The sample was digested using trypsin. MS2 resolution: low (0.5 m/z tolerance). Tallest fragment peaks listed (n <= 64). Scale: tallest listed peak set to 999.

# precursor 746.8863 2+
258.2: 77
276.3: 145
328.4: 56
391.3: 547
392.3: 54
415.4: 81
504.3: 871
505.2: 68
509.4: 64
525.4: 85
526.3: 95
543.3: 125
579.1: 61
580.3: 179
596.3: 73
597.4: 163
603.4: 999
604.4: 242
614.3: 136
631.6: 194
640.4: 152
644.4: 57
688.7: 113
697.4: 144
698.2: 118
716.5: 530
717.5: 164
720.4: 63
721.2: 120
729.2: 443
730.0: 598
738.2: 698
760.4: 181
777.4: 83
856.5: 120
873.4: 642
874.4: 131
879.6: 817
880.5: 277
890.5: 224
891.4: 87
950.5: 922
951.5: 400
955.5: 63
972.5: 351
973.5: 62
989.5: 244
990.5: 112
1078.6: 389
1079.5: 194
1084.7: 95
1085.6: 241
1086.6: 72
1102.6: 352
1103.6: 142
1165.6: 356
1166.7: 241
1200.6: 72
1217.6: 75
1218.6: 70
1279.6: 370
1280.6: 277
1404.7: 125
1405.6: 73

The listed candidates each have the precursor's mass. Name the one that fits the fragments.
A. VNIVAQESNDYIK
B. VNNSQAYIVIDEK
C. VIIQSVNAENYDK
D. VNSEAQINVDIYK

Best fit: B
Matched ions (b and y): 5 for A, 21 for B, 3 for C and 6 for D.

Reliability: secure
Ions assigned: y2-H2O = 258.2 | y2 = 276.3 | y3 = 391.3 | y3 iso1 = 392.3 | b4 = 415.4 | y4 = 504.3 | y4 iso1 = 505.2 | b5-H2O = 525.4 | b5-NH3 = 526.3 | b5 = 543.3 | b6-H2O = 596.3 | b6-NH3 = 597.4 | y5 = 603.4 | y5 iso1 = 604.4 | b6 = 614.3 | y11^2 = 640.4 | y12^2 = 697.4 | y6 = 716.5 | y6 iso1 = 717.5 | precursor-H2O^2 = 738.2 | b7-NH3 = 760.4 | b7 = 777.4 | b8-NH3 = 873.4 | b8-NH3 iso1 = 874.4 | y7 = 879.6 | y7 iso1 = 880.5 | b8 = 890.5 | b8 iso1 = 891.4 | y8 = 950.5 | y8 iso1 = 951.5 | b9-NH3 = 972.5 | b9-NH3 iso1 = 973.5 | b9 = 989.5 | b9 iso1 = 990.5 | y9 = 1078.6 | y9 iso1 = 1079.5 | b10-H2O = 1084.7 | b10-NH3 = 1085.6 | b10-NH3 iso1 = 1086.6 | b10 = 1102.6 | b10 iso1 = 1103.6 | y10 = 1165.6 | y10 iso1 = 1166.7 | b11-NH3 = 1200.6 | b11 = 1217.6 | b11 iso1 = 1218.6 | y11 = 1279.6 | y11 iso1 = 1280.6